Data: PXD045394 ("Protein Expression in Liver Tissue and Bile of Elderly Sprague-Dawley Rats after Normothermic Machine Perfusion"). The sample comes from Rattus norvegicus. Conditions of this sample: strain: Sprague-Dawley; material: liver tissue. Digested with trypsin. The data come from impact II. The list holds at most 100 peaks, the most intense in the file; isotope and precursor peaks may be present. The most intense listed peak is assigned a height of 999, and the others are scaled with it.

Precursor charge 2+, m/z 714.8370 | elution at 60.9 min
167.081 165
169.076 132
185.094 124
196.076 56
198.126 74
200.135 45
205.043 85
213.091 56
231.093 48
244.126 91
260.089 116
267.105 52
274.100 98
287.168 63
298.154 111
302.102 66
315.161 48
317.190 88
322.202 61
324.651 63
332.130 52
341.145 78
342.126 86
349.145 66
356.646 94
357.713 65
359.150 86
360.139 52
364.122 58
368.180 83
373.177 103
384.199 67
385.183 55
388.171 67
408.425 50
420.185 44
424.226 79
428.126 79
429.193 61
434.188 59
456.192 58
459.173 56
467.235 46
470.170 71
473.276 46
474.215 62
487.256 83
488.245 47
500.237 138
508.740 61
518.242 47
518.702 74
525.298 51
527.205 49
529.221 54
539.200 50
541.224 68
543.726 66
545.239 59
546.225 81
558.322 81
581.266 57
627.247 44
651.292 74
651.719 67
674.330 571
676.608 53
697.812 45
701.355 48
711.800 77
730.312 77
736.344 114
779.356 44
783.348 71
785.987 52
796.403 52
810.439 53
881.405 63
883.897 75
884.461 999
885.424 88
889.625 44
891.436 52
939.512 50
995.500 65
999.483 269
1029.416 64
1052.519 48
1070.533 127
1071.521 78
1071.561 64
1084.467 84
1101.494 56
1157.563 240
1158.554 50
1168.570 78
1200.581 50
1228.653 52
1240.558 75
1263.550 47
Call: DGVSADPIPESWR, 90%
Mods: none
Molecular formula: C62H93N17O22
Theoretical neutral mass: 1427.6681 Da
Precursor mass error: -6.1 ppm
Matched intensity: 29%
Bonds covered: 5 of 12
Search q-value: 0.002
From protein: Long-chain fatty acid transport protein 2 (Slc27a2, P97524)
Order not shown by the fragments: D1-V3, P7-I8, P9-R13
Peak annotations: a3+ at 244.13, b4-H2O+ at 341.15, b4+ at 359.15, b6-H2O+ at 527.21, y5+ at 674.33, y7+ at 884.46, y8+ at 999.48, y9-H2O+ at 1052.52, y9+ at 1070.53, y10+ at 1157.56